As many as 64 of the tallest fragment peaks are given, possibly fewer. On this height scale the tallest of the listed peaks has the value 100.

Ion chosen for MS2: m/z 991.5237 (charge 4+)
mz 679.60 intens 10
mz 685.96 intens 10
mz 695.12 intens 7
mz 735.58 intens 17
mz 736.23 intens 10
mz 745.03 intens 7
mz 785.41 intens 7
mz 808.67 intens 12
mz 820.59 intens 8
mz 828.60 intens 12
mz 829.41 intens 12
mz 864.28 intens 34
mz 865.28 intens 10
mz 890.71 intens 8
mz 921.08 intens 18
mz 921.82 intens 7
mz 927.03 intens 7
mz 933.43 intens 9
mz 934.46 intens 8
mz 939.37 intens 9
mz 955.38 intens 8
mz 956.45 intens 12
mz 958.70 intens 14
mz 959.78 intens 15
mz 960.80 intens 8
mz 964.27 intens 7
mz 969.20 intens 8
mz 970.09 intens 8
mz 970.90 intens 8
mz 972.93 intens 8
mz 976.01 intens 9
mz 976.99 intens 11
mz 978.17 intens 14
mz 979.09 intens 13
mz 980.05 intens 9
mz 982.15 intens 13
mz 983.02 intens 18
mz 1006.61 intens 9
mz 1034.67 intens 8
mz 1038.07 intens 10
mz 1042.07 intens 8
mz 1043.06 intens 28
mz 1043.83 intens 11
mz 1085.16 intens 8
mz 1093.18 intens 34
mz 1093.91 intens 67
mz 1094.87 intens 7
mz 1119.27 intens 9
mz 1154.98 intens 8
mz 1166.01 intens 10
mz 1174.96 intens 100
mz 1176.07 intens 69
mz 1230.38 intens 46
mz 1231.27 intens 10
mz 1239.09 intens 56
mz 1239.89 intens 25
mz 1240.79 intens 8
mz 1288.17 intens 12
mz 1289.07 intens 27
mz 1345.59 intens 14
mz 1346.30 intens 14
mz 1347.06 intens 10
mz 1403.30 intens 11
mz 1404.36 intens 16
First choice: TKILSQELIAFIESSLEDGNLQETVSAISTALGDIEK (low, 60%)
Assignments:
mz 679.60 intens 10 b(12)++
mz 685.96 intens 10 none
mz 695.12 intens 7 none
mz 735.58 intens 17 none
mz 736.23 intens 10 none
mz 745.03 intens 7 none
mz 785.41 intens 7 none
mz 808.67 intens 12 none
mz 820.59 intens 8 none
mz 828.60 intens 12 none
mz 829.41 intens 12 y(8)-NH3
mz 864.28 intens 34 none
mz 865.28 intens 10 none
mz 890.71 intens 8 none
mz 921.08 intens 18 none
mz 921.82 intens 7 none
mz 927.03 intens 7 none
mz 933.43 intens 9 y(9)
mz 934.46 intens 8 none
mz 939.37 intens 9 none
mz 955.38 intens 8 none
mz 956.45 intens 12 none
mz 958.70 intens 14 none
mz 959.78 intens 15 none
mz 960.80 intens 8 none
mz 964.27 intens 7 none
mz 969.20 intens 8 none
mz 970.09 intens 8 none
mz 970.90 intens 8 none
mz 972.93 intens 8 none
mz 976.01 intens 9 none
mz 976.99 intens 11 none
mz 978.17 intens 14 none
mz 979.09 intens 13 none
mz 980.05 intens 9 none
mz 982.15 intens 13 none
mz 983.02 intens 18 none
mz 1006.61 intens 9 none
mz 1034.67 intens 8 none
mz 1038.07 intens 10 b(19)++
mz 1042.07 intens 8 none
mz 1043.06 intens 28 none
mz 1043.83 intens 11 none
mz 1085.16 intens 8 none
mz 1093.18 intens 34 none
mz 1093.91 intens 67 none
mz 1094.87 intens 7 none
mz 1119.27 intens 9 none
mz 1154.98 intens 8 none
mz 1166.01 intens 10 none
mz 1174.96 intens 100 none
mz 1176.07 intens 69 none
mz 1230.38 intens 46 none
mz 1231.27 intens 10 none
mz 1239.09 intens 56 y(24)++
mz 1239.89 intens 25 none
mz 1240.79 intens 8 none
mz 1288.17 intens 12 none
mz 1289.07 intens 27 none
mz 1345.59 intens 14 none
mz 1346.30 intens 14 none
mz 1347.06 intens 10 none
mz 1403.30 intens 11 none
mz 1404.36 intens 16 none

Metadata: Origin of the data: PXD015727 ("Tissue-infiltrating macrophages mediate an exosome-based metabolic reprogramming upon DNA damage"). The specimen is from Mus musculus. Experimental condition: run type: fraction series; material: bone marrow-derived macrophage conditioned medium; medium: serum-free medium; time: 24 hours culture; extract: SDS-PAGE gel slices, in-gel trypsin digest. enzyme=trypsin. Analysis was carried out on LTQ Orbitrap. Fragments were measured at unit resolution, so match them within 0.5 m/z.